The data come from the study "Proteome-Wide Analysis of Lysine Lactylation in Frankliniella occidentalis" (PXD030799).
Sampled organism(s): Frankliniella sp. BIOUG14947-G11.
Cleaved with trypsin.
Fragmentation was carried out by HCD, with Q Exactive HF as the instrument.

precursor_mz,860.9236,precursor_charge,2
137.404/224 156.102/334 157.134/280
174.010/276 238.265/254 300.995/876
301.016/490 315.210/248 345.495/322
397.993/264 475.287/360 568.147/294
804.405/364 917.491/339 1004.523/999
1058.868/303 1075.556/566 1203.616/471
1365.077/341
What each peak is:
y4 475.287
y7 +EAE 804.405
y8 +L 917.491
y9 +S 1004.523
y10 +A 1075.556
y11 +Q 1203.616
a2 157.134
Assignment: ALDSMQASLEAEAK[Lactyl]GK
Confidence: less likely
Other contenders: ALDSMQASLEAEAKGK[Lactyl] - less likely